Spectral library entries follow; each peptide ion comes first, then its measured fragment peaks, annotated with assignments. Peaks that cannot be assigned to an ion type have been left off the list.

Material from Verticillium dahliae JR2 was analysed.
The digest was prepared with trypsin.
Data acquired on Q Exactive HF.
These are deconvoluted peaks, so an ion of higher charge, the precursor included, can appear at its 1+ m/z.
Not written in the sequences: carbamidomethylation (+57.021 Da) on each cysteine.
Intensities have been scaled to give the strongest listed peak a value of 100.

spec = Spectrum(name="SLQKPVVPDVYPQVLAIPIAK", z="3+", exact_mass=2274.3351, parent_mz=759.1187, ions={169.1330: (4, "internal PV-CO"), 173.1285: (18, "a2"), 183.1492: (8, "internal IP-CO"), 185.0918: (5, "internal PD-CO"), 197.1286: (9, "internal PV"), 198.1236: (9, "internal PQ-CO"), 200.1392: (4, "y2-H2O"), 201.1232: (14, "b2"), 211.1440: (6, "internal IP"), 213.0872: (22, "internal PD"), 218.1503: (18, "y2"), 226.1187: (56, "internal PQ"), 282.1806: (11, "internal AIP"), 296.1950: (9, "internal PVV"), 312.1552: (21, "b3-NH3"), 325.1870: (32, "internal PQV"), 329.1823: (7, "b3"), 410.2758: (4, "y4-H2O"), 424.2939: (11, "internal KPVV"), 428.2873: (87, "y4"), 438.2714: (8, "internal PQVL"), 475.2200: (10, "internal PDVY"), 509.3099: (24, "internal PQVLA"), 541.3730: (12, "y5"), 607.3502: (4, "internal PVVPDV"), 612.4078: (23, "y6"), 622.3939: (20, "internal PQVLAI"), 653.3939: (5, "b6"), 725.4932: (45, "y7"), 735.4476: (7, "b7-NH3"), 752.4684: (43, "b7"), 824.5612: (39, "y8"), 952.6211: (9, "y9"), 964.5469: (32, "b9"), 1032.6486: (11, "y10-NH3"), 1049.6743: (100, "y10"), 1063.6154: (36, "b10"), 1226.6802: (29, "b11")})
Posterior probability: 0.99

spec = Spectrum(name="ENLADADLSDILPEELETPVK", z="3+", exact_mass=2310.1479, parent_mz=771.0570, ions={169.1335: (2, "internal PV-CO"), 197.1277: (2, "internal PV"), 199.1084: (6, "internal TP"), 199.1799: (3, "internal IL-CO"), 201.1232: (4, "internal LS"), 226.0823: (3, "b2-H2O"), 227.1027: (8, "internal PE"), 227.1745: (1, "internal IL"), 229.1176: (1, "internal DL"), 244.0932: (6, "b2"), 316.1517: (1, "internal DLS"), 339.1666: (6, "b3-H2O"), 343.2343: (10, "y3"), 356.1455: (8, "internal PEE"), 357.1766: (3, "b3"), 373.1327: (1, "internal ADAD"), 410.2028: (5, "b4-H2O"), 428.2135: (1, "b4"), 444.2820: (11, "y4"), 469.2272: (3, "internal LPEE"), 525.2296: (4, "b5-H2O"), 543.2421: (2, "b5"), 573.3229: (3, "y5"), 577.8188: (1, "y10++"), 596.2601: (6, "b6-H2O"), 598.2700: (3, "internal PEELE"), 614.2775: (3, "b6"), 686.4079: (4, "y6"), 699.3214: (8, "internal PEELET"), 711.2889: (5, "b7-H2O"), 729.3044: (11, "b7"), 815.4510: (10, "y7"), 824.3718: (2, "b8-H2O"), 825.3596: (3, "b8-NH3"), 842.3844: (5, "b8"), 944.4952: (7, "y8"), 1023.5357: (2, "y9-H2O"), 1027.4237: (1, "b10-NH3"), 1041.5455: (100, "y9"), 1044.4447: (12, "b10"), 1154.6345: (5, "y10"), 1157.5194: (1, "b11")})
Posterior probability: 0.99